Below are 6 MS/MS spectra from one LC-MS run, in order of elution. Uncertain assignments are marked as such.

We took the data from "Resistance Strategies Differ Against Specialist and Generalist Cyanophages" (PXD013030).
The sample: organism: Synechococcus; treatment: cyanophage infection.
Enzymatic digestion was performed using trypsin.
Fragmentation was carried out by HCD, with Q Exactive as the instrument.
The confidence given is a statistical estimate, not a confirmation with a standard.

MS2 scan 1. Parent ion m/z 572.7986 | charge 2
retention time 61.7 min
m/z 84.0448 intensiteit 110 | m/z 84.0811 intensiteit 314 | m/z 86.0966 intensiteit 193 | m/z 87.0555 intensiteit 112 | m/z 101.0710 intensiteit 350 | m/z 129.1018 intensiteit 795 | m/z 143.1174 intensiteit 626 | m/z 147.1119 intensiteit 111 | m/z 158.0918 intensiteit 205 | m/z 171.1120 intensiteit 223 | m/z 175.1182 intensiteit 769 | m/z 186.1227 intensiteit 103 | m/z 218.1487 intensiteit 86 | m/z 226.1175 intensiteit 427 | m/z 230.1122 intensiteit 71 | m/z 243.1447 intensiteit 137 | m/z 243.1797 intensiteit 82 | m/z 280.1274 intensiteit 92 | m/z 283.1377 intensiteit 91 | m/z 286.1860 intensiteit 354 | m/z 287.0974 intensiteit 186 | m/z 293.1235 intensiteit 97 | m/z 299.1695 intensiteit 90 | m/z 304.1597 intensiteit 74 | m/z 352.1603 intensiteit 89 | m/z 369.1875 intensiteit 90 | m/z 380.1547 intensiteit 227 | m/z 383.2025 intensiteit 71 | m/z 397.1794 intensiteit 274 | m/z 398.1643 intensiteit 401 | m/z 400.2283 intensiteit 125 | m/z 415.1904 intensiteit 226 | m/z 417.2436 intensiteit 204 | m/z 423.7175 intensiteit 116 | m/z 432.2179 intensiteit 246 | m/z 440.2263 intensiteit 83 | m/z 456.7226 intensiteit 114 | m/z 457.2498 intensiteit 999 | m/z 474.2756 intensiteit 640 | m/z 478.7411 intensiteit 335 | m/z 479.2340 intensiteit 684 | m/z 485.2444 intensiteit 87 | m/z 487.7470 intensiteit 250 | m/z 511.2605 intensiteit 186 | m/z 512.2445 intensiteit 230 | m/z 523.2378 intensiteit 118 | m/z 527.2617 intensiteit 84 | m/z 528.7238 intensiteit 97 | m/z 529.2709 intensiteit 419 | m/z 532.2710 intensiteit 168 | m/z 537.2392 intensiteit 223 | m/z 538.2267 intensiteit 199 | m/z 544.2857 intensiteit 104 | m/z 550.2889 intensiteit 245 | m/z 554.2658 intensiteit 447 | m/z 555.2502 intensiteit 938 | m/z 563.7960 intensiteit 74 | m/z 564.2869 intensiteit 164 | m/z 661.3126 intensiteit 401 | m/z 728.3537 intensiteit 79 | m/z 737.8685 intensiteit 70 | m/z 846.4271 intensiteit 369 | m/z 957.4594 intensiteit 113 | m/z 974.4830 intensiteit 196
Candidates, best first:
  GIQK[+57.0215]EDIER (0.75)
Peak identities:
m/z 84.0448 intensiteit 110 imm E-H2O | m/z 84.0811 intensiteit 314 ? | m/z 86.0966 intensiteit 193 imm L/I | m/z 87.0555 intensiteit 112 ? | m/z 101.0710 intensiteit 350 imm Q | m/z 129.1018 intensiteit 795 ? | m/z 143.1174 intensiteit 626 a2 | m/z 147.1119 intensiteit 111 ? | m/z 158.0918 intensiteit 205 y1-NH3 | m/z 171.1120 intensiteit 223 b2 | m/z 175.1182 intensiteit 769 y1 | m/z 186.1227 intensiteit 103 ? | m/z 218.1487 intensiteit 86 ? | m/z 226.1175 intensiteit 427 ? | m/z 230.1122 intensiteit 71 ? | m/z 243.1447 intensiteit 137 ? | m/z 243.1797 intensiteit 82 ? | m/z 280.1274 intensiteit 92 ? | m/z 283.1377 intensiteit 91 ? | m/z 286.1860 intensiteit 354 ? | m/z 287.0974 intensiteit 186 ? | m/z 293.1235 intensiteit 97 ? | m/z 299.1695 intensiteit 90 b3 | m/z 304.1597 intensiteit 74 y2 | m/z 352.1603 intensiteit 89 ? | m/z 369.1875 intensiteit 90 ? | m/z 380.1547 intensiteit 227 ? | m/z 383.2025 intensiteit 71 ? | m/z 397.1794 intensiteit 274 ? | m/z 398.1643 intensiteit 401 ? | m/z 400.2283 intensiteit 125 ? | m/z 415.1904 intensiteit 226 ? | m/z 417.2436 intensiteit 204 y3 | m/z 423.7175 intensiteit 116 y6++ | m/z 432.2179 intensiteit 246 ? | m/z 440.2263 intensiteit 83 ? | m/z 456.7226 intensiteit 114 ? | m/z 457.2498 intensiteit 999 ? | m/z 474.2756 intensiteit 640 ? | m/z 478.7411 intensiteit 335 y7-H2O++ | m/z 479.2340 intensiteit 684 y7-NH3++ | m/z 485.2444 intensiteit 87 ? | m/z 487.7470 intensiteit 250 y7++ | m/z 511.2605 intensiteit 186 ? | m/z 512.2445 intensiteit 230 ? | m/z 523.2378 intensiteit 118 ? | m/z 527.2617 intensiteit 84 ? | m/z 528.7238 intensiteit 97 ? | m/z 529.2709 intensiteit 419 ? | m/z 532.2710 intensiteit 168 y4 | m/z 537.2392 intensiteit 223 ? | m/z 538.2267 intensiteit 199 ? | m/z 544.2857 intensiteit 104 y8++ | m/z 550.2889 intensiteit 245 ? | m/z 554.2658 intensiteit 447 ? | m/z 555.2502 intensiteit 938 ? | m/z 563.7960 intensiteit 74 p-H2O++ | m/z 564.2869 intensiteit 164 p-NH3++ | m/z 661.3126 intensiteit 401 y5 | m/z 728.3537 intensiteit 79 b6 | m/z 737.8685 intensiteit 70 ? | m/z 846.4271 intensiteit 369 y6 | m/z 957.4594 intensiteit 113 y7-NH3 | m/z 974.4830 intensiteit 196 y7

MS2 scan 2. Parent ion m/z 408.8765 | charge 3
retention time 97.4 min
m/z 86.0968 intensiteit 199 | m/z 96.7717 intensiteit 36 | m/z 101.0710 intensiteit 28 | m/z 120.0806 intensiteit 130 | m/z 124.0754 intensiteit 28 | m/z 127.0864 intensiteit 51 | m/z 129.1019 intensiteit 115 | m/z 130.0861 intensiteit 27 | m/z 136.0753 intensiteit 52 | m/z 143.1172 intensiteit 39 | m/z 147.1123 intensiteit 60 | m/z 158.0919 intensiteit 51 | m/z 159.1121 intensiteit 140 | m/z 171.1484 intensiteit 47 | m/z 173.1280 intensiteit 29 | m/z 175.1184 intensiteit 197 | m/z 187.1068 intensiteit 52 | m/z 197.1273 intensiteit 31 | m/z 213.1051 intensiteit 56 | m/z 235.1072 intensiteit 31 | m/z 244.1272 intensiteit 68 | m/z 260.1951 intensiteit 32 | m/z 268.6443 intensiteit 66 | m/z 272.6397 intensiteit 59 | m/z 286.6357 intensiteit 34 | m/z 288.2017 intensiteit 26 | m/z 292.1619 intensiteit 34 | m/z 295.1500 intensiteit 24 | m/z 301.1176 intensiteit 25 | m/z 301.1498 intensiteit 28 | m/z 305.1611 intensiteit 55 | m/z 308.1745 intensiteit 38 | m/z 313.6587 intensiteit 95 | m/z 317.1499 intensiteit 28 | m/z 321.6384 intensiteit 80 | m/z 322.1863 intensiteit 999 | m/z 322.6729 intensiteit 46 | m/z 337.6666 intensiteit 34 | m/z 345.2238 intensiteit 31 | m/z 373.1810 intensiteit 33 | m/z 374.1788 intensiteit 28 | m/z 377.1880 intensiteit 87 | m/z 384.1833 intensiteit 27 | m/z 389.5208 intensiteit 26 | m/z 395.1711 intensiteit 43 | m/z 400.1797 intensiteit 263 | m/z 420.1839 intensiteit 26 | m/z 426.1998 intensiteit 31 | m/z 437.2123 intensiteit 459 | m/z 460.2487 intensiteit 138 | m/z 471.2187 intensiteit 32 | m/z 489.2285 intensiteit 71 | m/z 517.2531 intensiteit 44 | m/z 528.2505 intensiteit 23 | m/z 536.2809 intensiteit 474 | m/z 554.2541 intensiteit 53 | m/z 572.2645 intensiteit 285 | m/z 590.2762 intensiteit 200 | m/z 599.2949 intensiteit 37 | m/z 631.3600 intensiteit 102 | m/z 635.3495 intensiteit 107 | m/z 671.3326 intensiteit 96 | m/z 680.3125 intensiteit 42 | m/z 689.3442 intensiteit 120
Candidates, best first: unknown

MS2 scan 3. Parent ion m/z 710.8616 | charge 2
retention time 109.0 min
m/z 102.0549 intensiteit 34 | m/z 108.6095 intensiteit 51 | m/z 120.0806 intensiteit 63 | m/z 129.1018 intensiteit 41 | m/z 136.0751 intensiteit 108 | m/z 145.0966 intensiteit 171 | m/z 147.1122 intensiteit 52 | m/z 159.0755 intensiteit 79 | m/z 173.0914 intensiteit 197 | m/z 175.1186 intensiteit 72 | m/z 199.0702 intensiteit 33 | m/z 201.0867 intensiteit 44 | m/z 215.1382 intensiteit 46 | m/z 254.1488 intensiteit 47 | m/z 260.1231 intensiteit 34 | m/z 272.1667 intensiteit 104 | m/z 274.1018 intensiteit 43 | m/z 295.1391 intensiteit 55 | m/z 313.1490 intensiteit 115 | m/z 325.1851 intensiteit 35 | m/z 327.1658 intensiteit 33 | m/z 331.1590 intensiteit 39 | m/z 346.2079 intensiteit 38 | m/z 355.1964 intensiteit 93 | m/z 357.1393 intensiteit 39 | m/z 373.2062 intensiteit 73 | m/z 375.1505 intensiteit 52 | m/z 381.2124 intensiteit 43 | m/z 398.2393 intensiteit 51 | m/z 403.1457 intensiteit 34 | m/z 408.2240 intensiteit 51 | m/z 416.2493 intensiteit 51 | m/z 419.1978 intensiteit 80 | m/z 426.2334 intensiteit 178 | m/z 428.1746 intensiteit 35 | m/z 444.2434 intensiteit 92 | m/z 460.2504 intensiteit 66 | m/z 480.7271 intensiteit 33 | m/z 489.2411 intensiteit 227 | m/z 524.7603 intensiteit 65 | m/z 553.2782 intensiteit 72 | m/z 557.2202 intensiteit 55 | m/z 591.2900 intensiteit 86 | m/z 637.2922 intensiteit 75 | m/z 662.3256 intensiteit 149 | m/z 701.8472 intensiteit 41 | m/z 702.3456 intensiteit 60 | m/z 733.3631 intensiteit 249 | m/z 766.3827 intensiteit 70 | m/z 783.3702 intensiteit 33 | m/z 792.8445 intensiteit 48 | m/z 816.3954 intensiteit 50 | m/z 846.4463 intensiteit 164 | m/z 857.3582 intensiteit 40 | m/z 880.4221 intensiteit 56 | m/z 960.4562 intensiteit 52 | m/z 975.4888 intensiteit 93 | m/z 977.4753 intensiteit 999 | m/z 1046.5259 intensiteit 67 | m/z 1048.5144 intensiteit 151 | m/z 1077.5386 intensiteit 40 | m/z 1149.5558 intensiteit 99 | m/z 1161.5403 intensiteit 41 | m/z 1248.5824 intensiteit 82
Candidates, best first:
  TGLTAPNGGVYTNR (0.99)
Peak identities:
m/z 102.0549 intensiteit 34 ? | m/z 108.6095 intensiteit 51 ? | m/z 120.0806 intensiteit 63 ? | m/z 129.1018 intensiteit 41 ? | m/z 136.0751 intensiteit 108 imm Y | m/z 145.0966 intensiteit 171 internal TA-CO | m/z 147.1122 intensiteit 52 ? | m/z 159.0755 intensiteit 79 b2 | m/z 173.0914 intensiteit 197 internal TA | m/z 175.1186 intensiteit 72 y1 | m/z 199.0702 intensiteit 33 ? | m/z 201.0867 intensiteit 44 ? | m/z 215.1382 intensiteit 46 internal LT | m/z 254.1488 intensiteit 47 b3-H2O | m/z 260.1231 intensiteit 34 ? | m/z 272.1667 intensiteit 104 ? | m/z 274.1018 intensiteit 43 ? | m/z 295.1391 intensiteit 55 ? | m/z 313.1490 intensiteit 115 ? | m/z 325.1851 intensiteit 35 ? | m/z 327.1658 intensiteit 33 ? | m/z 331.1590 intensiteit 39 ? | m/z 346.2079 intensiteit 38 ? | m/z 355.1964 intensiteit 93 b4-H2O | m/z 357.1393 intensiteit 39 ? | m/z 373.2062 intensiteit 73 b4 | m/z 375.1505 intensiteit 52 ? | m/z 381.2124 intensiteit 43 ? | m/z 398.2393 intensiteit 51 ? | m/z 403.1457 intensiteit 34 ? | m/z 408.2240 intensiteit 51 ? | m/z 416.2493 intensiteit 51 a5 | m/z 419.1978 intensiteit 80 ? | m/z 426.2334 intensiteit 178 b5-H2O | m/z 428.1746 intensiteit 35 ? | m/z 444.2434 intensiteit 92 b5 | m/z 460.2504 intensiteit 66 ? | m/z 480.7271 intensiteit 33 y9-NH3++ | m/z 489.2411 intensiteit 227 y9++ | m/z 524.7603 intensiteit 65 y10++ | m/z 553.2782 intensiteit 72 ? | m/z 557.2202 intensiteit 55 ? | m/z 591.2900 intensiteit 86 ? | m/z 637.2922 intensiteit 75 ? | m/z 662.3256 intensiteit 149 ? | m/z 701.8472 intensiteit 41 p-H2O++ | m/z 702.3456 intensiteit 60 p-NH3++ | m/z 733.3631 intensiteit 249 ? | m/z 766.3827 intensiteit 70 y7 | m/z 783.3702 intensiteit 33 ? | m/z 792.8445 intensiteit 48 ? | m/z 816.3954 intensiteit 50 ? | m/z 846.4463 intensiteit 164 ? | m/z 857.3582 intensiteit 40 ? | m/z 880.4221 intensiteit 56 y8 | m/z 960.4562 intensiteit 52 y9-NH3 | m/z 975.4888 intensiteit 93 ? | m/z 977.4753 intensiteit 999 y9 | m/z 1046.5259 intensiteit 67 ? | m/z 1048.5144 intensiteit 151 y10 | m/z 1077.5386 intensiteit 40 ? | m/z 1149.5558 intensiteit 99 y11 | m/z 1161.5403 intensiteit 41 ? | m/z 1248.5824 intensiteit 82 ?

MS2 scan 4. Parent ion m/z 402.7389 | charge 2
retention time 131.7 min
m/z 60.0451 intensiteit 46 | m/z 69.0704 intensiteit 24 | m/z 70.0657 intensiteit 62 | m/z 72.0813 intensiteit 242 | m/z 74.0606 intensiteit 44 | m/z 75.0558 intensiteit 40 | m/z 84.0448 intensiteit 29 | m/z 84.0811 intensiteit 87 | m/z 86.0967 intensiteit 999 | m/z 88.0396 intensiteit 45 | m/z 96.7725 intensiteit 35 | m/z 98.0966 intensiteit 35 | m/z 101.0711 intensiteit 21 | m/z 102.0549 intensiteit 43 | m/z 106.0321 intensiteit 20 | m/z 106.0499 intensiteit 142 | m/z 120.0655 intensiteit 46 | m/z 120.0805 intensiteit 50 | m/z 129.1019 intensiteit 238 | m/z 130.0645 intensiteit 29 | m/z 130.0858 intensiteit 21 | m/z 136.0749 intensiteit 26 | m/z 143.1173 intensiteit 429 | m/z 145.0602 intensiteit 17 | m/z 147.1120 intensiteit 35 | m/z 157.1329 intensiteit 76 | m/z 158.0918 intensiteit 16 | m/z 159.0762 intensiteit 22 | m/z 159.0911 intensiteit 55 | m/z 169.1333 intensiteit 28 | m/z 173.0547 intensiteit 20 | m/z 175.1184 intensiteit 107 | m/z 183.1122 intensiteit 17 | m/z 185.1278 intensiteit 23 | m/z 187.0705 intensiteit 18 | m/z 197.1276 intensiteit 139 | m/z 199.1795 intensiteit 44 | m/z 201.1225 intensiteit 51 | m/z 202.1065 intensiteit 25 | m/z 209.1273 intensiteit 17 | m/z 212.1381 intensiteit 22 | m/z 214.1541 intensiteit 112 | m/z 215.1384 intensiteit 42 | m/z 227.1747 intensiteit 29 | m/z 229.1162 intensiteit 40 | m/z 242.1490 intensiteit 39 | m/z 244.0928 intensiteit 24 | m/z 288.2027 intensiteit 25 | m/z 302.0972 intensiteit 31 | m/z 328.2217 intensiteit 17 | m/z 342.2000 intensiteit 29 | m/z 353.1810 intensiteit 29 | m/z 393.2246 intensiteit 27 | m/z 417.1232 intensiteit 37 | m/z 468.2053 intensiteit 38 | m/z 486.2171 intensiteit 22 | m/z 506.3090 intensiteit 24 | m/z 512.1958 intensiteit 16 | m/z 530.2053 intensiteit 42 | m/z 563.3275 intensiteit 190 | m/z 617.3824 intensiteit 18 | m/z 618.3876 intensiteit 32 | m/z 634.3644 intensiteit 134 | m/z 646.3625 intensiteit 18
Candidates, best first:
  [+57.0215]-IAGLFAR (0.70)
Peak identities:
m/z 60.0451 intensiteit 46 ? | m/z 69.0704 intensiteit 24 ? | m/z 70.0657 intensiteit 62 ? | m/z 72.0813 intensiteit 242 ? | m/z 74.0606 intensiteit 44 ? | m/z 75.0558 intensiteit 40 ? | m/z 84.0448 intensiteit 29 ? | m/z 84.0811 intensiteit 87 ? | m/z 86.0967 intensiteit 999 imm L/I | m/z 88.0396 intensiteit 45 ? | m/z 96.7725 intensiteit 35 ? | m/z 98.0966 intensiteit 35 ? | m/z 101.0711 intensiteit 21 ? | m/z 102.0549 intensiteit 43 ? | m/z 106.0321 intensiteit 20 ? | m/z 106.0499 intensiteit 142 ? | m/z 120.0655 intensiteit 46 ? | m/z 120.0805 intensiteit 50 imm F | m/z 129.1019 intensiteit 238 ? | m/z 130.0645 intensiteit 29 ? | m/z 130.0858 intensiteit 21 ? | m/z 136.0749 intensiteit 26 ? | m/z 143.1173 intensiteit 429 a1 | m/z 145.0602 intensiteit 17 ? | m/z 147.1120 intensiteit 35 ? | m/z 157.1329 intensiteit 76 ? | m/z 158.0918 intensiteit 16 y1-NH3 | m/z 159.0762 intensiteit 22 ? | m/z 159.0911 intensiteit 55 ? | m/z 169.1333 intensiteit 28 ? | m/z 173.0547 intensiteit 20 ? | m/z 175.1184 intensiteit 107 y1 | m/z 183.1122 intensiteit 17 ? | m/z 185.1278 intensiteit 23 ? | m/z 187.0705 intensiteit 18 ? | m/z 197.1276 intensiteit 139 ? | m/z 199.1795 intensiteit 44 ? | m/z 201.1225 intensiteit 51 ? | m/z 202.1065 intensiteit 25 ? | m/z 209.1273 intensiteit 17 ? | m/z 212.1381 intensiteit 22 ? | m/z 214.1541 intensiteit 112 a2 | m/z 215.1384 intensiteit 42 ? | m/z 227.1747 intensiteit 29 ? | m/z 229.1162 intensiteit 40 ? | m/z 242.1490 intensiteit 39 b2 | m/z 244.0928 intensiteit 24 ? | m/z 288.2027 intensiteit 25 ? | m/z 302.0972 intensiteit 31 ? | m/z 328.2217 intensiteit 17 ? | m/z 342.2000 intensiteit 29 ? | m/z 353.1810 intensiteit 29 ? | m/z 393.2246 intensiteit 27 y3 | m/z 417.1232 intensiteit 37 ? | m/z 468.2053 intensiteit 38 ? | m/z 486.2171 intensiteit 22 ? | m/z 506.3090 intensiteit 24 y4 | m/z 512.1958 intensiteit 16 ? | m/z 530.2053 intensiteit 42 ? | m/z 563.3275 intensiteit 190 y5 | m/z 617.3824 intensiteit 18 ? | m/z 618.3876 intensiteit 32 ? | m/z 634.3644 intensiteit 134 y6 | m/z 646.3625 intensiteit 18 ?

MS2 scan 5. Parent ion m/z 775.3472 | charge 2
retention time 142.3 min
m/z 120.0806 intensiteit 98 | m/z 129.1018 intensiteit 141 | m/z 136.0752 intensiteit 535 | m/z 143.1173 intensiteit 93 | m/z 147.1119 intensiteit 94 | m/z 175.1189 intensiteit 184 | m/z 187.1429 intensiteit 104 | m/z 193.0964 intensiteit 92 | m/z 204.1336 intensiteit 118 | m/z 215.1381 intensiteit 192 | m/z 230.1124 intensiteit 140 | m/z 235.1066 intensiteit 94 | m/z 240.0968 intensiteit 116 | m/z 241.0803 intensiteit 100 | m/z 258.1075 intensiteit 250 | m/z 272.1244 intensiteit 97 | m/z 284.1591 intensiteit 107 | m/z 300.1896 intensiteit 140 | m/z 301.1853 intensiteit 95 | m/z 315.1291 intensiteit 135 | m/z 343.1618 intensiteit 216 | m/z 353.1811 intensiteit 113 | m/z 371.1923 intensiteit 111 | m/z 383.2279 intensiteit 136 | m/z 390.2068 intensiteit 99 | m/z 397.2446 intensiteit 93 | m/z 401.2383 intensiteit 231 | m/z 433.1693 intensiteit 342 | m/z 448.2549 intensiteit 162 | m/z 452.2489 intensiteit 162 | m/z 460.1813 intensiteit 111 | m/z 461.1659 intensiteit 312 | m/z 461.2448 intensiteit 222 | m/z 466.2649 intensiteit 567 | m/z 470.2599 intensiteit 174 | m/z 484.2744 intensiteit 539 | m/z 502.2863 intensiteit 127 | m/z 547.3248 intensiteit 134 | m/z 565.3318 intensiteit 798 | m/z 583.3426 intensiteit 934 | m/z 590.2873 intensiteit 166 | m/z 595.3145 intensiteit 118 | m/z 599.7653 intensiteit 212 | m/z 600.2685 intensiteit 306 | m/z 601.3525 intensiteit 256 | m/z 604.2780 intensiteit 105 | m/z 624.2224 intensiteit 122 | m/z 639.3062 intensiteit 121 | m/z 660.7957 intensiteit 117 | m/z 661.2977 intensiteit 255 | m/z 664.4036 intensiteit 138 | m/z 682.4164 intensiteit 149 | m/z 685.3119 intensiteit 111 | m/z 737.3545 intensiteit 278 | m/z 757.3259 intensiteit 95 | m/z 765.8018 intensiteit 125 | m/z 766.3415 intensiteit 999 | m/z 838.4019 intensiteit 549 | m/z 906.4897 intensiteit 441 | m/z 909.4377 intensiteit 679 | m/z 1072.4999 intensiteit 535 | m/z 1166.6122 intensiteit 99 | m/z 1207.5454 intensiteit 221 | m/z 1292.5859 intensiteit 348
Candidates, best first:
  AE[+57.0215]GYYATFEAAGSR (0.55)
  [+57.0215]-AEGYYATFEAAGSR (0.10)
Too few site-determining ions to place the modification firmly.
Peak identities for the first candidate:
m/z 120.0806 intensiteit 98 imm F | m/z 129.1018 intensiteit 141 ? | m/z 136.0752 intensiteit 535 imm Y | m/z 143.1173 intensiteit 93 ? | m/z 147.1119 intensiteit 94 ? | m/z 175.1189 intensiteit 184 y1 | m/z 187.1429 intensiteit 104 ? | m/z 193.0964 intensiteit 92 ? | m/z 204.1336 intensiteit 118 ? | m/z 215.1381 intensiteit 192 ? | m/z 230.1124 intensiteit 140 a2 | m/z 235.1066 intensiteit 94 ? | m/z 240.0968 intensiteit 116 b2-H2O | m/z 241.0803 intensiteit 100 ? | m/z 258.1075 intensiteit 250 b2 | m/z 272.1244 intensiteit 97 internal EAA | m/z 284.1591 intensiteit 107 ? | m/z 300.1896 intensiteit 140 ? | m/z 301.1853 intensiteit 95 ? | m/z 315.1291 intensiteit 135 b3 | m/z 343.1618 intensiteit 216 ? | m/z 353.1811 intensiteit 113 ? | m/z 371.1923 intensiteit 111 ? | m/z 383.2279 intensiteit 136 ? | m/z 390.2068 intensiteit 99 y4 | m/z 397.2446 intensiteit 93 ? | m/z 401.2383 intensiteit 231 ? | m/z 433.1693 intensiteit 342 ? | m/z 448.2549 intensiteit 162 ? | m/z 452.2489 intensiteit 162 ? | m/z 460.1813 intensiteit 111 b4-H2O | m/z 461.1659 intensiteit 312 ? | m/z 461.2448 intensiteit 222 y5 | m/z 466.2649 intensiteit 567 ? | m/z 470.2599 intensiteit 174 ? | m/z 484.2744 intensiteit 539 ? | m/z 502.2863 intensiteit 127 ? | m/z 547.3248 intensiteit 134 ? | m/z 565.3318 intensiteit 798 ? | m/z 583.3426 intensiteit 934 ? | m/z 590.2873 intensiteit 166 y6 | m/z 595.3145 intensiteit 118 ? | m/z 599.7653 intensiteit 212 ? | m/z 600.2685 intensiteit 306 ? | m/z 601.3525 intensiteit 256 ? | m/z 604.2780 intensiteit 105 ? | m/z 624.2224 intensiteit 122 ? | m/z 639.3062 intensiteit 121 ? | m/z 660.7957 intensiteit 117 ? | m/z 661.2977 intensiteit 255 ? | m/z 664.4036 intensiteit 138 ? | m/z 682.4164 intensiteit 149 ? | m/z 685.3119 intensiteit 111 ? | m/z 737.3545 intensiteit 278 y7 | m/z 757.3259 intensiteit 95 ? | m/z 765.8018 intensiteit 125 ? | m/z 766.3415 intensiteit 999 p-H2O++ | m/z 838.4019 intensiteit 549 y8 | m/z 906.4897 intensiteit 441 ? | m/z 909.4377 intensiteit 679 y9 | m/z 1072.4999 intensiteit 535 y10 | m/z 1166.6122 intensiteit 99 ? | m/z 1207.5454 intensiteit 221 ? | m/z 1292.5859 intensiteit 348 y12

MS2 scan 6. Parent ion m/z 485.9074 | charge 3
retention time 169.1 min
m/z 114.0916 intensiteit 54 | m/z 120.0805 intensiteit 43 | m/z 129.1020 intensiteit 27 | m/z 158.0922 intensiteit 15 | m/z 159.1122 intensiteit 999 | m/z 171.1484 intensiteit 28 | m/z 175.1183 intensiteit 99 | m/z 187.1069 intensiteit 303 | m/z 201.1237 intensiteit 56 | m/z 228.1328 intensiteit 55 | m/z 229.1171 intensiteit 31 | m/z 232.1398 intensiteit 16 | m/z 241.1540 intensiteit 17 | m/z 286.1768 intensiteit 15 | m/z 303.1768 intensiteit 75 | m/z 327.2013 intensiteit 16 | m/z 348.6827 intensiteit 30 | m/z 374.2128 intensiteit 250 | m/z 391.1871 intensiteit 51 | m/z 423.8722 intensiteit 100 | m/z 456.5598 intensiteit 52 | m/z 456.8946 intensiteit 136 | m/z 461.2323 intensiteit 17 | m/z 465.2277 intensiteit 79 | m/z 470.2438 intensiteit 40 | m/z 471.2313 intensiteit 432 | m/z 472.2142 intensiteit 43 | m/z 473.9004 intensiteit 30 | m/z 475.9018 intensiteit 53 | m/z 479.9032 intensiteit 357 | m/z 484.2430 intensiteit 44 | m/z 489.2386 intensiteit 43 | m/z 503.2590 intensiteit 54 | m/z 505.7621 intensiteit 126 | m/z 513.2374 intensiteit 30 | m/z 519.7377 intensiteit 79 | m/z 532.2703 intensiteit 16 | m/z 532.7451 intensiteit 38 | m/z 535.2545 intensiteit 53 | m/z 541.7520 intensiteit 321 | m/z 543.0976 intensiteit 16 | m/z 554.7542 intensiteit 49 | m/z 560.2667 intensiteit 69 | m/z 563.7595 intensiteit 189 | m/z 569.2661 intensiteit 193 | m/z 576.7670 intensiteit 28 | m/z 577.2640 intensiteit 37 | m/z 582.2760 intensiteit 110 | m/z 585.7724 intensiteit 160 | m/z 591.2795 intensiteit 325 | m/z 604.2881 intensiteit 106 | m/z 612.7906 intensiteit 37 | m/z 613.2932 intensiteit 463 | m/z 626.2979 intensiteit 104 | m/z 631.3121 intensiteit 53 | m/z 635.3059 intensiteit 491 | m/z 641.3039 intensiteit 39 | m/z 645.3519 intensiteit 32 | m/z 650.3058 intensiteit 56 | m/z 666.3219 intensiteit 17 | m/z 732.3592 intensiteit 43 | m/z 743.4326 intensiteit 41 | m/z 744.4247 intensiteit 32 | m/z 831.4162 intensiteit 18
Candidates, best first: no reliable match